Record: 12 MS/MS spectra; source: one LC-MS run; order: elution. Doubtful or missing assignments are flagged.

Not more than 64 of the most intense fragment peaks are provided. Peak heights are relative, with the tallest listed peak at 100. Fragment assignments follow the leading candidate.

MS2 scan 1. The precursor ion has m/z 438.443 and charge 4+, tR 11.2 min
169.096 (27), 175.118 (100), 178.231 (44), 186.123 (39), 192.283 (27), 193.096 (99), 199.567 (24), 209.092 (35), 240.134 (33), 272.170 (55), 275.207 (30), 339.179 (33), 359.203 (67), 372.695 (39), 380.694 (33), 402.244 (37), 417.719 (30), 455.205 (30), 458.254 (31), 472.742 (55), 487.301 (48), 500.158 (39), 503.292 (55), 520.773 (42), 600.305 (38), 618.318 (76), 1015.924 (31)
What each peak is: {"175.12": "y1", "272.17": "y2", "359.20": "y3", "372.70": "y6++", "455.21": "b8-H3PO4++", "487.30": "y4", "500.16": "b4", "520.77": "y9-H3PO4++"}
Potential peptides: {"HC[Carbamidomethyl]DSIARS[Phospho]PC[Carbamidomethyl]KSPR": "high"}
Modified residues: carbamidomethylation on C2, phosphorylation on S8 and carbamidomethylation on C10 | Calculated mass: 1749.7440 Da | Intensity explained: 35% | Protein's organism: Mus musculus

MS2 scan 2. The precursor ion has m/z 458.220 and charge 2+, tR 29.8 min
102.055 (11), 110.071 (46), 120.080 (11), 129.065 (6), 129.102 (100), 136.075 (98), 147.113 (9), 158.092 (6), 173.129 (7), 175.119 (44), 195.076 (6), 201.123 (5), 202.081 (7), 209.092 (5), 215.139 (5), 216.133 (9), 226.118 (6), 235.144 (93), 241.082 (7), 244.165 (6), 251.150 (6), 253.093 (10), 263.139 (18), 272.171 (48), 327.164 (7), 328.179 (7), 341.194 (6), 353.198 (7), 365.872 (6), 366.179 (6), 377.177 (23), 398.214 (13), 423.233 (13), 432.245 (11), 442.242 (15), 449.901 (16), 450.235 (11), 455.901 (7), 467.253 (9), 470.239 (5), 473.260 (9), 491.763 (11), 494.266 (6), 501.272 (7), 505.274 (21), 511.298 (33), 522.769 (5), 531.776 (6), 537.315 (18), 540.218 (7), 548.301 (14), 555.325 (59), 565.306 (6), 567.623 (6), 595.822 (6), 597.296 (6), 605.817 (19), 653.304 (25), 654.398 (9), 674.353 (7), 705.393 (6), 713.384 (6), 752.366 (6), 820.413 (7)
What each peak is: {"136.08": "Y immonium", "158.09": "y1-NH3", "175.12": "y1", "215.14": "internal LT", "235.14": "a2", "263.14": "b2", "272.17": "y2", "341.19": "y3-H3PO4", "442.24": "y4-H3PO4", "540.22": "y4", "555.33": "y5-H3PO4", "653.30": "y5", "654.40": "y6-H3PO4", "752.37": "y6"}
Potential peptides: {"YVLTS[Phospho]PR": "high"}
Modified residues: phosphorylation on S5 | Calculated mass: 914.4263 Da | Intensity explained: 43% | Protein's organism: Mus musculus

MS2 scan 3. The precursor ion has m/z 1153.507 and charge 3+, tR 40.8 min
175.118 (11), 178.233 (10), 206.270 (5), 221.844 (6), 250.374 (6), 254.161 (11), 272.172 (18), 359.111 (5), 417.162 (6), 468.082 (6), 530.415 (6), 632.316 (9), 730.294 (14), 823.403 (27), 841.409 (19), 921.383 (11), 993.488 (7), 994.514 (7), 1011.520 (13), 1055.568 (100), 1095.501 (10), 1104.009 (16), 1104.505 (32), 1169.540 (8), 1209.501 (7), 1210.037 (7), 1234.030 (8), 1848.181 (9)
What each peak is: none
Potential peptides: none found

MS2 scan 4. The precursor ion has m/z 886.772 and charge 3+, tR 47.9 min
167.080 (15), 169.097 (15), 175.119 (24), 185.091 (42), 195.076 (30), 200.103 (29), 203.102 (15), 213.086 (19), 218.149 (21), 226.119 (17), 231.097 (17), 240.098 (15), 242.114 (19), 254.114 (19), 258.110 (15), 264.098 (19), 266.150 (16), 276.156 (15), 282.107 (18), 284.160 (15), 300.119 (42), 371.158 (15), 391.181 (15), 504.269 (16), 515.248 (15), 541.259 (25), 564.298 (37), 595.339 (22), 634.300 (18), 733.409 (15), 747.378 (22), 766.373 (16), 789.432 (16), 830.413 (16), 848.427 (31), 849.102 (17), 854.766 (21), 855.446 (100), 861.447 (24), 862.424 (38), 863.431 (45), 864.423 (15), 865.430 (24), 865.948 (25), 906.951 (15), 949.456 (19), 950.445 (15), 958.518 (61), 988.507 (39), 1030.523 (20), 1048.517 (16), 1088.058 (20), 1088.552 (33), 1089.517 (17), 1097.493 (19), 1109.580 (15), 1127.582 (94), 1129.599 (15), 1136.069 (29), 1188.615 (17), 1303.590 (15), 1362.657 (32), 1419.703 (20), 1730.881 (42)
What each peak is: {"203.10": "a2", "213.09": "b2-H2O", "231.10": "b2", "276.16": "y2", "300.12": "b3-H2O", "371.16": "b4-H2O", "391.18": "y3", "504.27": "y4", "733.41": "y6", "865.43": "y15++", "958.52": "y8", "1188.62": "y10"}
Potential peptides: {"ETSAPSVQEPTLTETEPQTKLDEK": "high"}
Modified residues: none | Calculated mass: 2657.2920 Da | Intensity explained: 17% | Protein's organism: Mus musculus

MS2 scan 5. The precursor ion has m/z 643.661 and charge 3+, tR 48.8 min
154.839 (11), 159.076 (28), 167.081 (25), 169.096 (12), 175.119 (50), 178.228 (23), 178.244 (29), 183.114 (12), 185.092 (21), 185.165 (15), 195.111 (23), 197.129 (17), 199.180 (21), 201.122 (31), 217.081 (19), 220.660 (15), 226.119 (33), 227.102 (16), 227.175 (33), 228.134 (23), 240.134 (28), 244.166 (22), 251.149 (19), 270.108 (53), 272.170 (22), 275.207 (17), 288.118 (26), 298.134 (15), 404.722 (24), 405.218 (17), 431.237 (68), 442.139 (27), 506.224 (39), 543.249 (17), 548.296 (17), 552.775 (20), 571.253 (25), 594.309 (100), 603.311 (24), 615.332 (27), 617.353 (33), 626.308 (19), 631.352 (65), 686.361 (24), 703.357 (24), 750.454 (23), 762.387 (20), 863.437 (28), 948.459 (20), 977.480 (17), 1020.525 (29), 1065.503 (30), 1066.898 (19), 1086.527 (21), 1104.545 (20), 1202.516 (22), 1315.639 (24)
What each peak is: none
Potential peptides: no reliable match

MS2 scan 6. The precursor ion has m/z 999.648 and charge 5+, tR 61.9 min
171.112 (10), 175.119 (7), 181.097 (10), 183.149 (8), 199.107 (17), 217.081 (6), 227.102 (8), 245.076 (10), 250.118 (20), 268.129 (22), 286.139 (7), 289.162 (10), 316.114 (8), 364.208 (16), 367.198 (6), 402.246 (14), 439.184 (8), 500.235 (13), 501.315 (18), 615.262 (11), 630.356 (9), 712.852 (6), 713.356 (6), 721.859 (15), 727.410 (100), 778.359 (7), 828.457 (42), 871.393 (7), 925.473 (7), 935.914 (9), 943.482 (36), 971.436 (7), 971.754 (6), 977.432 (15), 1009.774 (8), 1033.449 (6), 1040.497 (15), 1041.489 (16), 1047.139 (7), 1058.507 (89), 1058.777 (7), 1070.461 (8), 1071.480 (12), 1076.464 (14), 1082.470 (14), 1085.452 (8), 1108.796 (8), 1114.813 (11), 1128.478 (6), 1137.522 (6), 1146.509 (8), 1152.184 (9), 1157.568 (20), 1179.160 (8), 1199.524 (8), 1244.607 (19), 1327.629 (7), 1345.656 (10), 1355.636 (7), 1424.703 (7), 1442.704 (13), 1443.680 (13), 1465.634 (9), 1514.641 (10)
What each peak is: none
Potential peptides: unknown

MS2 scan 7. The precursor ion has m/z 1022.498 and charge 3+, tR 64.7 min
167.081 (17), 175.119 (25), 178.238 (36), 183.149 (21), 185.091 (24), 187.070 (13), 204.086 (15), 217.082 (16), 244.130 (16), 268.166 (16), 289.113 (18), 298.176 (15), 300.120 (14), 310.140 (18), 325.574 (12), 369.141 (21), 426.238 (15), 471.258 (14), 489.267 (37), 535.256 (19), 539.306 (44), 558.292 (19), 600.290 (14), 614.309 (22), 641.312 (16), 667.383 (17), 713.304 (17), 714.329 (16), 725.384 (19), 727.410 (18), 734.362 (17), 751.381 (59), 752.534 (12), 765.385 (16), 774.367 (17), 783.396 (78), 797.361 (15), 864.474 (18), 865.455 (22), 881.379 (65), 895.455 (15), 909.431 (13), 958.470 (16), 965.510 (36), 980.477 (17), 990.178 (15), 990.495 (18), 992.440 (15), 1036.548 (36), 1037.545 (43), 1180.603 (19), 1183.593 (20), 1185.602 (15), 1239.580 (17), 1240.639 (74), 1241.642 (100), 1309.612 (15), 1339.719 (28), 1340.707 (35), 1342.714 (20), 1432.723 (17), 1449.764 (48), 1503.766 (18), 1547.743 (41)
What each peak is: none
Potential peptides: unassigned

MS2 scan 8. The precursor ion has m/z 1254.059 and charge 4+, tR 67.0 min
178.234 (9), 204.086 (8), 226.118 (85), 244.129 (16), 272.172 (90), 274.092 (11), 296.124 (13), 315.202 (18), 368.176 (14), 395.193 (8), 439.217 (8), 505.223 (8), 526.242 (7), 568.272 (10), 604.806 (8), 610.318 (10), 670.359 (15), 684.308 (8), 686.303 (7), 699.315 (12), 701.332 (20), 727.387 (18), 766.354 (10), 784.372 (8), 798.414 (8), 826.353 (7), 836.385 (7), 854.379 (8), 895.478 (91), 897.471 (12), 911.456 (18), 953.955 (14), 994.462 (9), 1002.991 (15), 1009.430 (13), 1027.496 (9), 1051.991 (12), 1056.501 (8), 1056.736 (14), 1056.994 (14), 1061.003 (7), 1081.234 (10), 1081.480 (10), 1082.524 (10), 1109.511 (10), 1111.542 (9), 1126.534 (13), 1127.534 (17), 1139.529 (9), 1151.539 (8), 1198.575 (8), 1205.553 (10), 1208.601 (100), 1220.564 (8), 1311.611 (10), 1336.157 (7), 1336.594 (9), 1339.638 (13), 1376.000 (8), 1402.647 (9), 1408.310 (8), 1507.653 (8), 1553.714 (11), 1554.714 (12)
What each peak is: none
Potential peptides: not identified

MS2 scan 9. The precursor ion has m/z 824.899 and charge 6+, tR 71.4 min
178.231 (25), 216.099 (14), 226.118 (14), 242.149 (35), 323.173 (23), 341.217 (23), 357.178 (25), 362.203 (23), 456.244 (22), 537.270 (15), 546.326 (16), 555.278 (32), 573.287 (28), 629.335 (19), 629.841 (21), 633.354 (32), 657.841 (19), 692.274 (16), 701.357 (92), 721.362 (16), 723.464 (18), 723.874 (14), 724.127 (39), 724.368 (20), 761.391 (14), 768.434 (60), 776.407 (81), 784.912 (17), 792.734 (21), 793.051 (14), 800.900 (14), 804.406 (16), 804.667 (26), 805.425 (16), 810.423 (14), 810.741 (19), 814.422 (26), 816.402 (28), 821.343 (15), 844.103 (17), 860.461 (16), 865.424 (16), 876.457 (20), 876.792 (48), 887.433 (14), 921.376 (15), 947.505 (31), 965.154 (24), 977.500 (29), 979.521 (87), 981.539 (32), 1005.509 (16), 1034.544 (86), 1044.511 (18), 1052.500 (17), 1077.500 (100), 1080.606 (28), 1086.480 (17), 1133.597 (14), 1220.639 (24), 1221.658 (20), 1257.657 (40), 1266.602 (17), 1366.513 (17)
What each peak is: none
Potential peptides: none found

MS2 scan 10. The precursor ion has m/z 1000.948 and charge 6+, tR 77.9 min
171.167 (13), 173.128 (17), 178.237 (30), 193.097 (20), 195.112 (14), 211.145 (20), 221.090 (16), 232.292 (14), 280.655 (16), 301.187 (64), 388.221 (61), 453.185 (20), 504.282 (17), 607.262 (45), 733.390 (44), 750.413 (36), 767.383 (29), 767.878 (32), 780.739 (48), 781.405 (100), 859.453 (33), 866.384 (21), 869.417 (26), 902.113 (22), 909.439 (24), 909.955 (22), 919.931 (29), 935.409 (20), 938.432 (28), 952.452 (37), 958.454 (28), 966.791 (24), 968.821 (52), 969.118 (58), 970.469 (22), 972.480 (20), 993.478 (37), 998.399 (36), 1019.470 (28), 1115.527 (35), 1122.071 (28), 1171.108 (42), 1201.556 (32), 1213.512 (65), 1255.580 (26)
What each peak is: none
Potential peptides: none found

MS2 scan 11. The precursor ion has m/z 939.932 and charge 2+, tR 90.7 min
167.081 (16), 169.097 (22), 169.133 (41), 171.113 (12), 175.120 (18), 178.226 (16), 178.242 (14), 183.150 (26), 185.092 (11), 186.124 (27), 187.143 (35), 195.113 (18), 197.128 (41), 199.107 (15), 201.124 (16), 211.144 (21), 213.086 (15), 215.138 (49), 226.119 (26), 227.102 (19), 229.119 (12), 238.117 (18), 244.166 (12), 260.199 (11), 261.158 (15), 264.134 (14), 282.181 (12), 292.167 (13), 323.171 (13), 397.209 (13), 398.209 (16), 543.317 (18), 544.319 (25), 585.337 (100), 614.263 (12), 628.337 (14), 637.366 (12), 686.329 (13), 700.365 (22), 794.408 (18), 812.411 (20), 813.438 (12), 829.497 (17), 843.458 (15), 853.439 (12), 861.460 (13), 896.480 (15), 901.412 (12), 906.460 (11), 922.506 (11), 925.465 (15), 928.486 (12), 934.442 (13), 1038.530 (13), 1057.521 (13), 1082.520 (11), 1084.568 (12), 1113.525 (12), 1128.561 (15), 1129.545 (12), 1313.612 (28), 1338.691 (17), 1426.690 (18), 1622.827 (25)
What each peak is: none
Potential peptides: no peptide assigned

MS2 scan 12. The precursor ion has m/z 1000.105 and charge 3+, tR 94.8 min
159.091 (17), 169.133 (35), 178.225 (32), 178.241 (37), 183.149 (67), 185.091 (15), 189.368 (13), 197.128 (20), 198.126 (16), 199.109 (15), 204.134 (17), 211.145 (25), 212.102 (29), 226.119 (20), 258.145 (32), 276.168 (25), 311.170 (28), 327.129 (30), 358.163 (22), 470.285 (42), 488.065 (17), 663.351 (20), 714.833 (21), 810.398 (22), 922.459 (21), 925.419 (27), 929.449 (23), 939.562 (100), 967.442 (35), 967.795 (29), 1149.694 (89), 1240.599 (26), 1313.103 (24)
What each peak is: none
Potential peptides: none found

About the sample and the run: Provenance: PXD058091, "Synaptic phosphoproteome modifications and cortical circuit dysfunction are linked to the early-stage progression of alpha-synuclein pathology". Biological source: Mus musculus. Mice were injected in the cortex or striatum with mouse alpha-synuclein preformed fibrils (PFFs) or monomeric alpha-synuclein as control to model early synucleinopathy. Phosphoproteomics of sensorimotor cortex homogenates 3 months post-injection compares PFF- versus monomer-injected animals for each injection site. Sample conditions: strain: C57; material: sensorimotor cortex homogenate; treatment: alpha-synuclein preformed fibrils; time: 3 months post-injection; extract: phosphopeptide enrichment (PolyMAC). Digested with trypsin. Acquisition: HCD on Orbitrap Fusion Lumos.